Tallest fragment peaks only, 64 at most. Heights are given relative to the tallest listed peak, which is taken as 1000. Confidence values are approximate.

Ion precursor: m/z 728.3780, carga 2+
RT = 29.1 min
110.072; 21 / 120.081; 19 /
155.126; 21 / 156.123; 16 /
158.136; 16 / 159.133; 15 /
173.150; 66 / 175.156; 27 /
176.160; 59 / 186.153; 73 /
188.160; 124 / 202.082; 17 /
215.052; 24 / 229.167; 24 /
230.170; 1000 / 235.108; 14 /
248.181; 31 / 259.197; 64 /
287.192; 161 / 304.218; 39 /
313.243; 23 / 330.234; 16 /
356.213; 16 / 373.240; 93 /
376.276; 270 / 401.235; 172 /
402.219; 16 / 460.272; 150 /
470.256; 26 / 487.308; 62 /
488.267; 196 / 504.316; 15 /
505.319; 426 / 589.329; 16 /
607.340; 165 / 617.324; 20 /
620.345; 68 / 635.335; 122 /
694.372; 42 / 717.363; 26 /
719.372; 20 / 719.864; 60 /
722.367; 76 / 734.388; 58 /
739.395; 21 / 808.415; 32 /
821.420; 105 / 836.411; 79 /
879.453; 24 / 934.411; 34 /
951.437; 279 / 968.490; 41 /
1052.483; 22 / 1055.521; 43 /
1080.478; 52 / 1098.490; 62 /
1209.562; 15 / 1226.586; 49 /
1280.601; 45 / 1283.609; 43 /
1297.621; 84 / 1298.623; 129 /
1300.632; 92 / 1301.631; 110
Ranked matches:
1. [TMT6plex]-GNSFSNDEK[TMT6plex], near certain, 99%
Monoisotopic mass: 1454.7407 Da
Bond coverage: 8 of 8
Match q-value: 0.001
Source protein: Deubiquitinating enzyme MINDY-3/4 conserved domain-containing protein (PF3D7_0630600, C6KTE1)
Location: 497-505
Protein's organism: Plasmodium falciparum
Measured neutral mass: 1454.741 Da
Residues the ladder does not order: none
Identified fragments: 376.276 = y_1, 505.319 = y_2, 620.345 = y_3, 734.388 = y_4, 821.420 = y_5, 968.490 = y_6, 1055.521 = y_7, 287.192 = b_1, 401.235 = b_2, 488.267 = b_3, 635.335 = b_4, 722.367 = b_5, 836.411 = b_6, 951.437 = b_7, 1080.478 = b_8, 487.308 = y_2-H2O, 717.363 = y_4-NH3, 470.256 = b_3-H2O, 617.324 = b_4-H2O, 934.411 = b_7-NH3, 259.197 = a_1, 373.240 = a_2, 460.272 = a_3, 607.340 = a_4, 694.372 = a_5, 808.415 = a_6, 1052.483 = a_8, 719.372 = parent-H2O^2, 719.864 = parent-NH3^2, 202.082 = NS internal, 235.108 = SF internal, 120.081 = Imm-F, 230.170 = cleaved tag

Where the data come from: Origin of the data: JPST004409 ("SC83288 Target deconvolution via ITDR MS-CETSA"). Taxonomy: Plasmodium falciparum. Digestion enzyme: trypsin. Note that the data were acquired on Q Exactive with HCD fragmentation.